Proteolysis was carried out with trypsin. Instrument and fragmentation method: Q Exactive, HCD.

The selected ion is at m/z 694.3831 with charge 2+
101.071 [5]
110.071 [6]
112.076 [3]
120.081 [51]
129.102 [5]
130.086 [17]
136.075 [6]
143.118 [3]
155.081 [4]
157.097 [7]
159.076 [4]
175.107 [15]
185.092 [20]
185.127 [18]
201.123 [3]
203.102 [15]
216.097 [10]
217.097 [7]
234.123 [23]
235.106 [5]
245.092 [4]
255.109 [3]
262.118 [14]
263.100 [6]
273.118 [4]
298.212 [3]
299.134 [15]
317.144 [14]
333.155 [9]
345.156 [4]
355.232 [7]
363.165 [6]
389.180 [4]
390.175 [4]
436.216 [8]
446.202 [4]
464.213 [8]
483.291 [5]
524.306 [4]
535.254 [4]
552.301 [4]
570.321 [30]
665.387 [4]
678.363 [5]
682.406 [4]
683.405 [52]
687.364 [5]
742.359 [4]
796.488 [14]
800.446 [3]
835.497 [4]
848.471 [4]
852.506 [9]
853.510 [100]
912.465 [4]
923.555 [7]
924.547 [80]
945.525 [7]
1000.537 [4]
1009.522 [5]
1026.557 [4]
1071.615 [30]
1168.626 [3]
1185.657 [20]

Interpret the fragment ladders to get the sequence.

With a charge of 2+, the precursor at m/z 694.3831 amounts to 1386.752 Da as a neutral molecule.

Reading the y ions from the C-terminus, with water plus a proton (19.018) as the start:
y1 185.127: +166.109 = R(+10.01)
y2 298.212: +113.085 = L/I
y3 355.232: +57.020 = G
y4 483.291: +128.059 = Q
y5 570.321: +87.030 = S
y6 683.405: +113.084 = L/I
y7 796.488: +113.083 = L/I
y8 853.510: +57.022 = G
y9 924.547: +71.037 = A
y10 1071.615: +147.068 = F
y11 1185.657: +114.042 = N
Difference between MH+ and the last y ion: 202.10 = possibly T + T

We read the b series from the N-terminus, starting from a proton (1.007):
b2 203.102: +202.095 = a mass that would fit A + M, or T + T
b3 317.144: +114.042 = N
b4 464.213: +147.069 = F
b5 535.254: +71.041 = A

That gives <gap 202.095>NFAGLLSQGLR(+10); these steps do not settle the rest. Each L may be isoleucine.

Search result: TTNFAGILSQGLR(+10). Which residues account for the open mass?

202.095 Da is TT, whose residues add up to 202.095.
Its calculated mass is 1386.749 Da, and the precursor gives 1386.752.

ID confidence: almost certain
Annotation: imm. Q = 101.071; imm. F = 120.081; a2 = 175.107; b2-H2O = 185.092; y1 = 185.127; internal-LS = 201.123; b2 = 203.102; internal-TN = 216.097; internal-NF-CO = 234.123; internal-SQG-H2O = 255.109; internal-NF = 262.118; internal-SQG = 273.118; y2 = 298.212; b3-H2O = 299.134; b3 = 317.144; internal-NFA = 333.155; internal-TNF-H2O = 345.156; y3 = 355.232; internal-TNF = 363.165; internal-NFAG = 390.175; a4 = 436.216; b4-H2O = 446.202; b4 = 464.213; y4 = 483.291; b5 = 535.254; y5 = 570.321; y6 = 683.405; y7 = 796.488; y8-H2O = 835.497; y8 = 853.510; y9 = 924.547; y10 = 1071.615; y11-NH3 = 1168.626; y11 = 1185.657